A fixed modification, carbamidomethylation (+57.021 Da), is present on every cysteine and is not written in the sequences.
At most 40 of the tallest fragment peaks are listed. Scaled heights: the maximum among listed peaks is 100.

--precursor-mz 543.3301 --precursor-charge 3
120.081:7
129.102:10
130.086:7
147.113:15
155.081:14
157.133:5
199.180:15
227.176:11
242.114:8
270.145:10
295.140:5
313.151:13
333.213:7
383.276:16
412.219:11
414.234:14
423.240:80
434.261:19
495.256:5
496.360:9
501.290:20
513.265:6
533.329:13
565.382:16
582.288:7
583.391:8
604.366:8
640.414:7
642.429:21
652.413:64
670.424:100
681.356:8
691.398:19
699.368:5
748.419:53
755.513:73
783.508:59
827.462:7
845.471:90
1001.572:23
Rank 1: RILLSSLPGSAVTSVK (99%)
Mods: none; Protein match: DNA-directed RNA polymerase subunit alpha (rpoA, A0A857DEH5); Residues: 42-57; Organism: Dehalobacter restrictus; Observed mass: 1626.968 Da
Peak annotations: 670.42 is b6+; 845.47 is y9+; 423.24 is y9++; 755.51 is a7+; 652.41 is b6-H2O+; 783.51 is b7+; 748.42 is y8+; 642.43 is a6+; 434.26 is y4+; 691.40 is y7+; 383.28 is b3+; 565.38 is b5-H2O+; 147.11 is y1+; 199.18 is int(IL-CO); 155.08 is int(PG); 414.23 is y9-H2O++; 313.15 is int(PGSA); 533.33 is y5+; 227.18 is int(IL); 412.22 is int(PGSAV); 129.10 is y1-H2O+; 496.36 is b4+; 583.39 is b5+; 604.37 is y6+; 242.11 is int(PGS); 130.09 is y1-NH3+; 827.46 is y9-H2O+; 333.21 is y3+; 513.27 is int(PGSAVT)

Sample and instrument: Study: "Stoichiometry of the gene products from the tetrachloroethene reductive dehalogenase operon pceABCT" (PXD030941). Derived from Dehalobacter restrictus. Proteolysis was carried out with trypsin. Instrument: Orbitrap Exploris 480 (fragmentation by HCD).